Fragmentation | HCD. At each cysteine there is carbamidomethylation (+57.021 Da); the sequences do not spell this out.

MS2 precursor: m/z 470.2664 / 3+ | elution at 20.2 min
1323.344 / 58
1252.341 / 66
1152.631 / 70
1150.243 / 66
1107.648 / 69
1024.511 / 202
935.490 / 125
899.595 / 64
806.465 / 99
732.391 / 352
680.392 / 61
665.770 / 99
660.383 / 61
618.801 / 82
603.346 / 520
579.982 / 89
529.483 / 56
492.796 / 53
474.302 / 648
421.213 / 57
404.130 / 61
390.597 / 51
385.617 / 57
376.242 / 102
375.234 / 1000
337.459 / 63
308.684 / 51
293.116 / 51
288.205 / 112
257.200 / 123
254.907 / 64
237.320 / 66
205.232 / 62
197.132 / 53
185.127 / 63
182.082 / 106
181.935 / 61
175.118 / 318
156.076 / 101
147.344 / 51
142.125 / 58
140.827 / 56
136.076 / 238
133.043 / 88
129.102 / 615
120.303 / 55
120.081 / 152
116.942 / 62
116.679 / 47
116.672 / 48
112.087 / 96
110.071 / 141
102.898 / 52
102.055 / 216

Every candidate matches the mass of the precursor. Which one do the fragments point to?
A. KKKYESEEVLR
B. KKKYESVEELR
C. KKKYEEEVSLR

KKKYEEEVSLR, option C. b and y ions matched: 6 for A, 6 for B and 10 for C.

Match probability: 99%
Peak annotations: 102.055 -> imm(E); 112.087 -> imm(R-NH3); 129.102 -> b2 2+; 136.076 -> imm(Y); 175.118 -> y1; 257.200 -> b2; 288.205 -> y2; 293.116 -> int(YE); 375.234 -> y3; 474.302 -> y4; 603.346 -> y5; 660.383 -> b5-NH3; 732.391 -> y6; 935.490 -> b7; 1024.511 -> y8